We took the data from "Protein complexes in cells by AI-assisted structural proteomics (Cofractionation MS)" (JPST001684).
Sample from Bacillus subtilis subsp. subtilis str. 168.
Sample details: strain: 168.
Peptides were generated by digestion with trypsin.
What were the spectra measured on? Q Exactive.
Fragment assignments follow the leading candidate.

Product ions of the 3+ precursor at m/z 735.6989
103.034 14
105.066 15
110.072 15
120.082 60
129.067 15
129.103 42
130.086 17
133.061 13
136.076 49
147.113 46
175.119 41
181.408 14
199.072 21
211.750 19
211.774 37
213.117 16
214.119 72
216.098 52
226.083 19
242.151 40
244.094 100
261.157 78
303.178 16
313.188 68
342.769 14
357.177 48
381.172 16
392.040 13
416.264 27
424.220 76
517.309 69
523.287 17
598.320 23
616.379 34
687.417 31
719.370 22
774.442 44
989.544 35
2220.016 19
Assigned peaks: 175.12 = y1, 216.10 = a2, 226.08 = b2-H2O, 244.09 = b2, 303.18 = y2, 357.18 = b3, 416.26 = y3, 517.31 = y4, 598.32 = b5, 616.38 = y5, 687.42 = y6, 774.44 = y7, 989.54 = y9
First choice: NELQLLDDQM[Oxidation]SQSAVTLQR (prob. 99%)
Formula: C90H153N27O35S
Precursor mass error: +0.3 ppm
Matched intensity: 39%
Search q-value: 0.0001
Protein's organism: Bacillus subtilis
Order not fixed by the main ion series: N1-E2, Q4-L5, L6-M10, S11-Q12